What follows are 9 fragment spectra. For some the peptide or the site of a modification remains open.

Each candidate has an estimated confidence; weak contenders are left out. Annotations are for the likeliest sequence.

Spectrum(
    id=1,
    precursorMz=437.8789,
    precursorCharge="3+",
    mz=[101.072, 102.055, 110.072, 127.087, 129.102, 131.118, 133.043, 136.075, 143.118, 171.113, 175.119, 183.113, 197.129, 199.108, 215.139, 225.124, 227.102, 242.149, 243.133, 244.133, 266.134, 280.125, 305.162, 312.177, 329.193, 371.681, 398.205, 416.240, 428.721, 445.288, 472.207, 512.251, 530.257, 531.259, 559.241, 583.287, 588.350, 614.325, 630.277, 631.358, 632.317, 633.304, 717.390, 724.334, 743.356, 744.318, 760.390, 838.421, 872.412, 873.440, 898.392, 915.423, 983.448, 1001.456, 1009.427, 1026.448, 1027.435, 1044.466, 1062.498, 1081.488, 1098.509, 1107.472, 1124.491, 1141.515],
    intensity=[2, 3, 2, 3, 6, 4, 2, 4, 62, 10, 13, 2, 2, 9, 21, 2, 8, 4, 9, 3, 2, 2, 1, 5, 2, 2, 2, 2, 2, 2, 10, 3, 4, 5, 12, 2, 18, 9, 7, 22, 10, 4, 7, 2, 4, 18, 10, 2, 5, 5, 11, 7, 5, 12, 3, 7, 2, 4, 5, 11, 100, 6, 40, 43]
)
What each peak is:
E immonium: 102.055
H immonium: 110.072
C(cam) immonium: 133.043
a2: 143.118
b2: 171.113
y1: 175.119
internal PE-CO: 199.108
internal PE: 227.102
y4++: 280.125
y2: 312.177
internal PEK[+43.0058]: 398.205
y3: 472.207
y4: 559.241
internal PEK[+43.0058]NA: 583.287
y5: 630.277
y6: 744.318
y7-NH3: 898.392
y7: 915.423
y8-H2O: 1026.448
y8-NH3: 1027.435
y8: 1044.466
y9-NH3: 1124.491
y9: 1141.515
Peptide call: GIPEK[+43.0058]NASC[+57.0215]HR
P(correct): 90%
Lower-ranked matches: -
Formula: C52H86N20O18S
Bonds covered: 9 of 10
Protein match: D-3-phosphoglycerate dehydrogenase (serA, A0A077JKG5)
Location: 126-136

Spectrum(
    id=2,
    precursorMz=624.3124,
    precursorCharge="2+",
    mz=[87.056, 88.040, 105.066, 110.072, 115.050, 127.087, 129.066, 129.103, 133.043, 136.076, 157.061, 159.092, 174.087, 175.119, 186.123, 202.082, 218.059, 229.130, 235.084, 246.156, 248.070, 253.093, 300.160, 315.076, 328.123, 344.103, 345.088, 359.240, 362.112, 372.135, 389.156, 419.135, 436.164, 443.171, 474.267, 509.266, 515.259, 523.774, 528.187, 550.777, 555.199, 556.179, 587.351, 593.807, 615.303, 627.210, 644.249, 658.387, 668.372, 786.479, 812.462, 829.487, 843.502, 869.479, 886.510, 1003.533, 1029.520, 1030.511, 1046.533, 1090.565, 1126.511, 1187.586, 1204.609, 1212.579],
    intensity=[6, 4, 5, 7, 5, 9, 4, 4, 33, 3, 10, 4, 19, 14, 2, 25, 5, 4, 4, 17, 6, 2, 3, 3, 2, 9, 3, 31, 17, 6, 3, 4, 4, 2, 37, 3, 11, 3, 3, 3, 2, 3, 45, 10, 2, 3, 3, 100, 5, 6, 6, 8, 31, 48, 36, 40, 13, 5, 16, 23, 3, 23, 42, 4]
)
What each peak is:
a1: 87.056
D immonium: 88.040
C(cam) immonium: 133.043
a2: 174.087
y1: 175.119
b2: 202.082
internal C[+57.0215]G: 218.059
y2-NH3: 229.130
y2: 246.156
internal SC[+57.0215]: 248.070
b3-H2O: 344.103
b3-NH3: 345.088
y3: 359.240
b3: 362.112
b4: 419.135
y4: 474.267
y9-NH3++: 515.259
y9++: 523.774
y5: 587.351
parent-H2O++: 615.303
b6-NH3: 644.249
y6: 658.387
y7-NH3: 812.462
y7: 829.487
y8-NH3: 869.479
y8: 886.510
y9-NH3: 1029.520
y9: 1046.533
Peptide call: NSC[+57.0215]GK[+43.0058]ALDIAR
P(correct): 90%
Lower-ranked matches: -
Formula: C49H86N18O18S
Bonds covered: 9 of 10

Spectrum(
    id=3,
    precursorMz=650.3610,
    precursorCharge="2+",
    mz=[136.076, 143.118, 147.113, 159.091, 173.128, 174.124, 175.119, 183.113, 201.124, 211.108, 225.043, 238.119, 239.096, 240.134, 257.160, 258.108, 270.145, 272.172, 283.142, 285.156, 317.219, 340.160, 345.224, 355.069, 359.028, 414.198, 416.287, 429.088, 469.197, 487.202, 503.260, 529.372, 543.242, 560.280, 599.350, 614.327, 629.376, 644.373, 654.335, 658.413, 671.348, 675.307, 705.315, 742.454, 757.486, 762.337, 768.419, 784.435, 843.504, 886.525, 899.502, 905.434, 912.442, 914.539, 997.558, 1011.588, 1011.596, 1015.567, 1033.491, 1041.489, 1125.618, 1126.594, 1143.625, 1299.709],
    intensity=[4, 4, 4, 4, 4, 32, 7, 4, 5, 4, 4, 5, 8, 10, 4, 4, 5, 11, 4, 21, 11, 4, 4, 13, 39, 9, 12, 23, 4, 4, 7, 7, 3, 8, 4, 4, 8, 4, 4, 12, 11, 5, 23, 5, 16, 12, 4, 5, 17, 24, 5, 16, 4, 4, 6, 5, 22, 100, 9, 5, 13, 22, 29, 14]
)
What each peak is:
y1: 147.113
a2: 257.160
internal QE: 258.108
b2: 285.156
y3: 317.219
b3: 414.198
y4: 416.287
internal EEVE: 487.202
y5: 529.372
b4: 543.242
y6: 658.413
y7: 757.486
y8: 886.525
y9-H2O: 997.558
y9: 1015.567
y10-H2O: 1125.618
y10-NH3: 1126.594
y10: 1143.625
parent: 1299.709
Peptide call: [+57.0215]-VQEEVEIVGIK
P(correct): 85%
Lower-ranked matches: other (prob. 15%)
Formula: C57H98N14O20
Bonds covered: 9 of 10
Protein match: Elongation factor Tu (tufA, P09591)
Location: 242-252

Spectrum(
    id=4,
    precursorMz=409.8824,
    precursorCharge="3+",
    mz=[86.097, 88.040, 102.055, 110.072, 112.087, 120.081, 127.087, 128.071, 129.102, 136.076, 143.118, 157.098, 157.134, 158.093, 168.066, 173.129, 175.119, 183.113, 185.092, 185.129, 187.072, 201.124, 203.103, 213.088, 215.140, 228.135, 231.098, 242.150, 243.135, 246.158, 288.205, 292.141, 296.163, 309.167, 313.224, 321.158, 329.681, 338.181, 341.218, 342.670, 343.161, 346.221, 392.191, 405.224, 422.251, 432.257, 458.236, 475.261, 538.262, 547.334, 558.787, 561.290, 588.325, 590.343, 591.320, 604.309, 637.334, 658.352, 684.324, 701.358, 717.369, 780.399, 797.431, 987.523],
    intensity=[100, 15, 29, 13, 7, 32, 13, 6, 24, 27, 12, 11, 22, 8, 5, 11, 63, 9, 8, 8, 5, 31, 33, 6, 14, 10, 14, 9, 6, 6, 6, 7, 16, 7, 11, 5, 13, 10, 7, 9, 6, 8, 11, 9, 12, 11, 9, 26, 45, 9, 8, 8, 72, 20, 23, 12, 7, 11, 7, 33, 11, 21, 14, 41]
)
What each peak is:
L/I immonium: 86.097
D immonium: 88.040
E immonium: 102.055
R-NH3 immonium: 112.087
a2: 157.134
y1-NH3: 158.093
y1: 175.119
b2: 185.129
internal AGV: 228.135
b3: 242.150
a4: 313.224
b4: 341.218
y5-NH3++: 342.670
internal GVAD: 343.161
y2: 346.221
y3-NH3: 458.236
y3: 475.261
y4: 604.309
y5-NH3: 684.324
y5: 701.358
Peptide call: LAGVADPEEK[+43.0058]R
P(correct): 90%
Lower-ranked matches: -
Formula: C51H86N16O19
Bonds covered: 8 of 10
Protein match: GMP synthase [glutamine-hydrolyzing] (guaA, Q9HXM6)
Location: 298-308

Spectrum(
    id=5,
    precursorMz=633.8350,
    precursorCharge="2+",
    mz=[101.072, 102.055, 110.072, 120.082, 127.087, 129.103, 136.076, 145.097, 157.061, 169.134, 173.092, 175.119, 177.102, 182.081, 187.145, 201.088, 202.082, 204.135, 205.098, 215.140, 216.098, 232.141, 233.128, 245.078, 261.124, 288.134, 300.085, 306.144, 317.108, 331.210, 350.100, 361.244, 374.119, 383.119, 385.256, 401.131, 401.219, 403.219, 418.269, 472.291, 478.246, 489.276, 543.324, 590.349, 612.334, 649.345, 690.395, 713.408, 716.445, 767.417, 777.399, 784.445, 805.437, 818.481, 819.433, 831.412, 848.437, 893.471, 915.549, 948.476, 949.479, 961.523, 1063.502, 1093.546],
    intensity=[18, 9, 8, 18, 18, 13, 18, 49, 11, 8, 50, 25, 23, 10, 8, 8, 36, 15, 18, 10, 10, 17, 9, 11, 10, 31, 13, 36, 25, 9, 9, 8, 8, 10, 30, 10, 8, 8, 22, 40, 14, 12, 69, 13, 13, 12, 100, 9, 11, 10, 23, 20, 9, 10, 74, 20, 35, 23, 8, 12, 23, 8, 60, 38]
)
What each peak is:
Q immonium: 101.072
F immonium: 120.082
y1: 175.119
a2: 177.102
b2: 205.098
y2: 232.141
b3-H2O: 288.134
b3: 306.144
y3: 331.210
b4-H2O: 401.219
y4: 478.246
y5: 649.345
y6-CH4SO: 713.408
y6: 777.399
y7-CH4SO: 784.445
y7-NH3: 831.412
y7: 848.437
y8: 961.523
Peptide call: GFTLAQK[+43.0058]M[+15.9949]VGR
P(correct): 90%
Lower-ranked matches: -
Formula: C54H91N17O16S
Bonds covered: 9 of 10
Protein match: Aconitate hydratase B (acnB, Q9I2V5)
Location: 381-391

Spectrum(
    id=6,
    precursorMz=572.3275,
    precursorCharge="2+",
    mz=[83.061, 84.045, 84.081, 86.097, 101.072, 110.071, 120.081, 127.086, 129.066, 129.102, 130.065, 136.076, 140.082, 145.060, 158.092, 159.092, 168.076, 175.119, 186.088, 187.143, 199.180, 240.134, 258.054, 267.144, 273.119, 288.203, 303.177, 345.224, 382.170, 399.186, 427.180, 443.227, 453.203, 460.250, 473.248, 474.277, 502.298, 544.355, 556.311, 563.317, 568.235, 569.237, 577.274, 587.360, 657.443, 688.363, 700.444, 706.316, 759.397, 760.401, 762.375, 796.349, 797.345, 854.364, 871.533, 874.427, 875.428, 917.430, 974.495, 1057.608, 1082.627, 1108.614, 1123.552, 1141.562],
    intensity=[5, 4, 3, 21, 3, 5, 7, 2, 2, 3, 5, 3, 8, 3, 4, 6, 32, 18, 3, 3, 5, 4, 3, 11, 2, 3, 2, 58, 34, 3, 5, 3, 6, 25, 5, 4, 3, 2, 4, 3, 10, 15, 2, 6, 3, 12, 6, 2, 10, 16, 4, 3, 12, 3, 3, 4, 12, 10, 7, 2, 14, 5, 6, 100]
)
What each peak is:
Q-NH3 immonium: 84.045
L/I immonium: 86.097
a1: 101.072
y1-NH3: 158.092
y1: 175.119
y3: 303.177
b4-NH3: 427.180
y4: 474.277
parent-H2O++: 563.317
y5: 587.360
y6: 700.444
Peptide call: QTDVLLK[+43.0058]AGR
P(correct): 40%
Lower-ranked matches: other (prob. 60%)

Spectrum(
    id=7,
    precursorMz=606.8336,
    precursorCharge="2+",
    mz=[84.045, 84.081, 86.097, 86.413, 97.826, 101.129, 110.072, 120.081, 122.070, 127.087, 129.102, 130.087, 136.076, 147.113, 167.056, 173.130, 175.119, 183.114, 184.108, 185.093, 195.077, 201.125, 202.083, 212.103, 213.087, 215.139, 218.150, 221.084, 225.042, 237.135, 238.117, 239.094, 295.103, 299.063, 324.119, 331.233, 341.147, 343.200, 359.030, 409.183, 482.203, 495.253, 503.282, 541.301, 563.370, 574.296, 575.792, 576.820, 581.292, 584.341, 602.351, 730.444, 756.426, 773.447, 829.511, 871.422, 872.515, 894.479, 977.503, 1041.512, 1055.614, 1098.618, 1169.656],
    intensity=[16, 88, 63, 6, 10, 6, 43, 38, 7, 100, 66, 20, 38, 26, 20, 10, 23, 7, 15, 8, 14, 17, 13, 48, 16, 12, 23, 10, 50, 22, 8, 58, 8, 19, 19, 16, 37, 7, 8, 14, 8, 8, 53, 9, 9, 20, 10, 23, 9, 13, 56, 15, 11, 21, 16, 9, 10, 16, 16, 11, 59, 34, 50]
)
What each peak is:
E-H2O immonium: 84.045
K-NH3 immonium: 84.081
L/I immonium: 86.097
y1-H2O: 129.102
y1-NH3: 130.087
y1: 147.113
a2: 184.108
b2-NH3: 195.077
y2-NH3: 201.125
b2: 212.103
y2: 218.150
b3-NH3: 324.119
y3: 331.233
b3: 341.147
y5: 503.282
y10-NH3++: 541.301
y6-H2O: 584.341
y6: 602.351
y7-NH3: 756.426
y7: 773.447
y8: 872.515
b9-H2O: 977.503
y10: 1098.618
Peptide call: NPEVK[+43.0058]VGDLAK
P(correct): 90%
Lower-ranked matches: -
Formula: C52H89N15O18
Bonds covered: 9 of 10
Protein match: Elongation factor Ts (tsf, O82851)
Location: 241-251

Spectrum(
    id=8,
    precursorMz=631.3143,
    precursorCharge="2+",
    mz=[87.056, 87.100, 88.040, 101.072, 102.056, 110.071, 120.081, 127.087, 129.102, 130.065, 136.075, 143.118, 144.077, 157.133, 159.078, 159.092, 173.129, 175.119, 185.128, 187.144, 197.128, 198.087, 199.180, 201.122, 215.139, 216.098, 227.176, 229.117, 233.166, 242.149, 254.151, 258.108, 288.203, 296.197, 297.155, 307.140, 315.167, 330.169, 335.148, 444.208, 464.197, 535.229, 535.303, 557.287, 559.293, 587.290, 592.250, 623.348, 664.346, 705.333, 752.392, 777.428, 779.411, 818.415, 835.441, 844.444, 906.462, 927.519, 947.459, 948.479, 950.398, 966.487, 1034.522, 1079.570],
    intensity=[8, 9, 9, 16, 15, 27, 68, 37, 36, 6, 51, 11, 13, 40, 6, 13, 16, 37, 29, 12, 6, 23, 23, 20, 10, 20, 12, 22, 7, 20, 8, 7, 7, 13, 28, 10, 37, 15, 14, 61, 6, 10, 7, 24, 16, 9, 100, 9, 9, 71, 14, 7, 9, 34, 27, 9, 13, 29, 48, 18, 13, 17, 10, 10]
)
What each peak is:
a1: 87.056
E immonium: 102.056
y1: 175.119
b2-H2O: 198.087
b2: 216.098
internal LGA: 242.149
internal GAE: 258.108
b3-H2O: 297.155
b3: 315.167
y2: 335.148
b4: 444.208
y4: 535.229
b5: 557.287
y5: 592.250
y6: 705.333
y7: 818.415
y8: 947.459
Peptide call: [+43.0058]-ATVEILGAEC[+57.0215]R
P(correct): 90%
Lower-ranked matches: -
Formula: C51H88N16O19S
Bonds covered: 8 of 10

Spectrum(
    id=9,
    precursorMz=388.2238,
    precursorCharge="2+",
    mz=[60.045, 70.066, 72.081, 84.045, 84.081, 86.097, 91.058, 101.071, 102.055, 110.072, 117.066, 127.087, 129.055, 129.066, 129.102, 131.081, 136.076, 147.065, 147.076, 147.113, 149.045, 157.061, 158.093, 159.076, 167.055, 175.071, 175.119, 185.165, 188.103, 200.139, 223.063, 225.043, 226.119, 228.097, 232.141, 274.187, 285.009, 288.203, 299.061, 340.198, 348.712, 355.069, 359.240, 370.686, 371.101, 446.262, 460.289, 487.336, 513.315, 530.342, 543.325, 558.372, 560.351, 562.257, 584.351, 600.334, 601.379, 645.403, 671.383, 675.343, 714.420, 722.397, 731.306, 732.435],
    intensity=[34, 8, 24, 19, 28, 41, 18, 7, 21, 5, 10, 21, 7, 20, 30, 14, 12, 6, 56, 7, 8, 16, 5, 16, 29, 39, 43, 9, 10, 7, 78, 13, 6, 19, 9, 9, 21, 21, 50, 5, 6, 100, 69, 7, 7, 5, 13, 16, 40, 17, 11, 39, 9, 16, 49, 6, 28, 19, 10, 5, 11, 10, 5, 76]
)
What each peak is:
a1: 60.045
L/I immonium: 86.097
a2: 147.076
b2-H2O: 157.061
y1-NH3: 158.093
b2: 175.071
y1: 175.119
b3-H2O: 228.097
y2: 288.203
y3: 359.240
y4-NH3: 513.315
y4: 530.342
y5-NH3: 584.351
y5: 601.379
y6-NH3: 671.383
Peptide call: SSAK[+43.0058]ALR
P(correct): 90%
Lower-ranked matches: -
Formula: C31H58N12O11
Bonds covered: 5 of 6

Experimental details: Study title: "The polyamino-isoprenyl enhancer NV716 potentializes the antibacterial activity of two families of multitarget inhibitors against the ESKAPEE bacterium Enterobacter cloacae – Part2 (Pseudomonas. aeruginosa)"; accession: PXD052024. The sample material stems from Pseudomonas aeruginosa BWHPSA046. Target proteins of the cyclophostin/cyclipostin analog inhibitor probe CyC32yne were captured from a total lysate of Pseudomonas aeruginosa PAO1 by click-chemistry activity-based protein profiling. Probe-treated lysate was compared with a DMSO control lysate by label-free proteomics. enzyme=trypsin. The measurements were made on Q Exactive Plus. Processing: isotope clusters collapsed and converted to charge 1; other peaks left as measured.